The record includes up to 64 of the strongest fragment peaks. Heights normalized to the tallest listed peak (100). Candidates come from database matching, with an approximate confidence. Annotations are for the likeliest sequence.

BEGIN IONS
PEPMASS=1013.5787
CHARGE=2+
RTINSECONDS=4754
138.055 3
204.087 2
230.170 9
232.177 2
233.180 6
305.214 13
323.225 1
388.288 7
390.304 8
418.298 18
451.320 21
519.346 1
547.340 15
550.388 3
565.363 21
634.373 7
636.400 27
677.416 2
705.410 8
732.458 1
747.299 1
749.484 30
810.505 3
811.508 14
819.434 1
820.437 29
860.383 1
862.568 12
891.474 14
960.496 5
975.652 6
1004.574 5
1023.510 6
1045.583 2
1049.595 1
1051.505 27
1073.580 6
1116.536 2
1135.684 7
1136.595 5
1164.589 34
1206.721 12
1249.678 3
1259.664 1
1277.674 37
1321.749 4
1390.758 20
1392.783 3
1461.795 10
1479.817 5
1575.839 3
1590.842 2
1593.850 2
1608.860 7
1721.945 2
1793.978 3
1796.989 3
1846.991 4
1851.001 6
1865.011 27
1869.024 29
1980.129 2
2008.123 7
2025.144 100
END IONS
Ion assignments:
305.214 → intact tag
390.304 → a1
418.298 → b1
451.320 → y1
519.346 → a2
547.340 → b2
565.363 → y2
634.373 → b3
636.400 → y3
677.416 → a4
705.410 → b4
732.458 → y4-17
749.484 → y4
820.437 → b5
862.568 → y5
891.474 → b6
975.652 → y6
1004.574 → prec-18^2
1023.510 → a7
1051.505 → b7
1135.684 → y7
1136.595 → a8
1164.589 → b8
1206.721 → y8
1249.678 → a9
1259.664 → b9-18
1277.674 → b9
1321.749 → y9
1390.758 → b10
1392.783 → y10
1461.795 → b11
1479.817 → y11
1575.839 → b12
1590.842 → y12-18
1608.860 → y12
Top hit: [TMTpro]-IESADAC[Carbamidomethyl]LILANK[TMTpro]
Reliability: secure, 99%
Modifications: a TMTpro tag on the N-terminus, carbamidomethylation on C7 and a TMTpro tag on K13
Elemental formula: C76[13C]14H154N18[15N]4O27S
Theoretical neutral mass: 2025.1426 Da
Share of listed intensity explained: 62%
Bonds covered: 12 of 12
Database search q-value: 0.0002
Neutral mass: 2025.143 Da
Residues the ladder does not order: none

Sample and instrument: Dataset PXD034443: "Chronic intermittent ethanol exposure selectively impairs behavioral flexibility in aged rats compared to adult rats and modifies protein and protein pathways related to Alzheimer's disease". Organism of origin: Rattus norvegicus. The sample: material: hippocampus; time: aged (70 weeks old at start); tmt mix: ethanol gavage and water gavage rats; fraction: 4. Peptides were produced with trypsin as the protease. MS used: Q Exactive HF.